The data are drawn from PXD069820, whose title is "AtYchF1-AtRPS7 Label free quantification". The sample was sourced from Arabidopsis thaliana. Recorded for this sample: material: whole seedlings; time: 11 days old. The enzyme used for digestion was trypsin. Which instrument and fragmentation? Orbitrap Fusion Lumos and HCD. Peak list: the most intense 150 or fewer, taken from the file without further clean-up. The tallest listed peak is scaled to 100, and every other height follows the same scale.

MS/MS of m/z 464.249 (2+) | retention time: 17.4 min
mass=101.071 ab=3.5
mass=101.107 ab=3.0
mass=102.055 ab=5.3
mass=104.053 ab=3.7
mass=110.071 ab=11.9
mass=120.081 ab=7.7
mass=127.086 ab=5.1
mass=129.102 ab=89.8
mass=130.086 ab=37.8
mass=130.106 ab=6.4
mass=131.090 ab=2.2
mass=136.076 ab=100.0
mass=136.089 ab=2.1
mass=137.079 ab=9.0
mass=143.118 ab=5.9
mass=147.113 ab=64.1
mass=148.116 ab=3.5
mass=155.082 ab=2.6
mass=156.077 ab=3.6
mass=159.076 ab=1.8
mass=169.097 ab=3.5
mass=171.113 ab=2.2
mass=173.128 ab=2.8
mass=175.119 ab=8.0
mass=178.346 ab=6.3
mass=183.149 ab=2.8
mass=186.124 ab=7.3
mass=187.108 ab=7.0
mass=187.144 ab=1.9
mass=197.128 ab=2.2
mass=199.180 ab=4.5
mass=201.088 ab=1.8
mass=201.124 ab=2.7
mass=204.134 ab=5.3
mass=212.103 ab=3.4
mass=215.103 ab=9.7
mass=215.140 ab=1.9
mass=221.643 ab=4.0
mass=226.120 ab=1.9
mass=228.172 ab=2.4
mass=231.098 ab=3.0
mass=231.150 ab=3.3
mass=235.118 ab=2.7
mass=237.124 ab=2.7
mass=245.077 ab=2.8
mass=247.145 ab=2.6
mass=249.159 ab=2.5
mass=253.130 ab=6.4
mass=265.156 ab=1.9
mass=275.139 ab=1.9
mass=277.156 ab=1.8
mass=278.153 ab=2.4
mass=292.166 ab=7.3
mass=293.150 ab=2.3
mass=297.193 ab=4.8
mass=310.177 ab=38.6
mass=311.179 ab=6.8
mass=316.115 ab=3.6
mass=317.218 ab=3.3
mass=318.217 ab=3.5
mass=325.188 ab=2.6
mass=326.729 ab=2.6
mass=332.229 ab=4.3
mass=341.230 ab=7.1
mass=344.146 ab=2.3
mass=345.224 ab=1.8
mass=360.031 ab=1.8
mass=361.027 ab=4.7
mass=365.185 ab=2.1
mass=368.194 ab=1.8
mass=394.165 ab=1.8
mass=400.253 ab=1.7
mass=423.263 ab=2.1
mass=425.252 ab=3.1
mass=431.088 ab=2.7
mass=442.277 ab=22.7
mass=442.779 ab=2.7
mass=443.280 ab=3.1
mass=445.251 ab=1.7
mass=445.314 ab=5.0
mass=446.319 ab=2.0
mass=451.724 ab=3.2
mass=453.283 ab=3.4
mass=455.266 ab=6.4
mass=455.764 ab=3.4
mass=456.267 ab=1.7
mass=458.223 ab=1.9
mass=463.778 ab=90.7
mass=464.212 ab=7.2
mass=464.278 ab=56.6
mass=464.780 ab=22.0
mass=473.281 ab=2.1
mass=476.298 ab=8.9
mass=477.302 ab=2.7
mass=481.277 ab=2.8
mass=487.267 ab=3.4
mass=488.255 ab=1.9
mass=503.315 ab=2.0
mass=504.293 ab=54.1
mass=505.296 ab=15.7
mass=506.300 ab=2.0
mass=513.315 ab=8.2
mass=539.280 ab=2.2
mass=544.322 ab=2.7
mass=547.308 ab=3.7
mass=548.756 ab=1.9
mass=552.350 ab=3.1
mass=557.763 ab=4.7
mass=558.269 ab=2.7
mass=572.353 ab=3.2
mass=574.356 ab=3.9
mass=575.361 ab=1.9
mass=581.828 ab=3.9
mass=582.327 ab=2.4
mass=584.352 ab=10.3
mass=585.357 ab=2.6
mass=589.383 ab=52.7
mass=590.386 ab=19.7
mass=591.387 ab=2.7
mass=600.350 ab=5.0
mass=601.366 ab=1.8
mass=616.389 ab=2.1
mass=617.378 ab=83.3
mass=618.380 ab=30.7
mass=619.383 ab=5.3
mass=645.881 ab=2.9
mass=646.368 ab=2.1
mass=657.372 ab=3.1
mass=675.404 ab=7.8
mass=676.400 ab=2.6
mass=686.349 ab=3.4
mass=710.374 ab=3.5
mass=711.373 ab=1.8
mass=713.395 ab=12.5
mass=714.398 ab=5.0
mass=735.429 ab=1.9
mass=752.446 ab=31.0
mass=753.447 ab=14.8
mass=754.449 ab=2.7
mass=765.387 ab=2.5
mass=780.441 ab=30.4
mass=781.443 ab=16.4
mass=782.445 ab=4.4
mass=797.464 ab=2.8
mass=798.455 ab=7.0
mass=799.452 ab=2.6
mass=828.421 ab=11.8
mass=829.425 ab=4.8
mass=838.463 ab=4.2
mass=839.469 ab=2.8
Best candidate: VDEAAPGLR
Conf.: 85%
Could also be: n/a
Calculated mass: 926.4821 Da | Matched intensity: 9% | Bond coverage: 7 of 8 | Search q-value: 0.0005 | Neutral mass: 926.483 Da | Cleavage: one end was not made by the enzyme
Assignments: y4 = 442.277 | y7 = 713.395 | y8 = 828.421 | y6 = 584.352 | b2 = 215.103 | y5 = 513.315 | y1 = 175.119 | a2 = 187.108 | E immonium = 102.055 | y7 M+1 = 714.398 | y8 M+1 = 829.425 | y4++ = 221.643 | y4-NH3 = 425.252 | y4 M+1 = 443.280 | y6 M+1 = 585.357 | b3 = 344.146 | y3 = 345.224